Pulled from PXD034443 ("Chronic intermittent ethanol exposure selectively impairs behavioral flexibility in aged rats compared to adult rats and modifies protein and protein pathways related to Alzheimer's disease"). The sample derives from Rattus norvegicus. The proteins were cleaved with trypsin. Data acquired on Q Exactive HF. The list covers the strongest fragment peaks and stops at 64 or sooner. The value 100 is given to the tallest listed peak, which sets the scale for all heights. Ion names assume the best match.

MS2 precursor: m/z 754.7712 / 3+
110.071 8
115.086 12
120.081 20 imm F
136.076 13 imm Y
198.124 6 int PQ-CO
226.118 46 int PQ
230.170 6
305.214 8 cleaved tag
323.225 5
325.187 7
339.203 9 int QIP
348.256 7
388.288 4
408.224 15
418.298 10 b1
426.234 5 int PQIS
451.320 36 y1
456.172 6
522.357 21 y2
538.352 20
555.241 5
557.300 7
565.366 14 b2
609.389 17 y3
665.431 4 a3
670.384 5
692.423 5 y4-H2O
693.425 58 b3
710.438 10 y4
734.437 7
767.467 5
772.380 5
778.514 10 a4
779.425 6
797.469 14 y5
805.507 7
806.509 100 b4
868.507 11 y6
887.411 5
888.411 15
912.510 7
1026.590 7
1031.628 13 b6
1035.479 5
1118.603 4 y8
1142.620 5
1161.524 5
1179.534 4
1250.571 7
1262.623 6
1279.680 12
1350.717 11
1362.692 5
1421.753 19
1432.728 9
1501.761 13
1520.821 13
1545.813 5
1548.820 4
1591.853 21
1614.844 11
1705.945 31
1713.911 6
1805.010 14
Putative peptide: (+304.21)-LFQIPQISYASTSAK(+304.21) - secure
Molecular formula: C92[13C]14H170N20[15N]4O29 | Error: +0.0 ppm | Share of listed intensity explained: 53% | Bond coverage: 12 of 14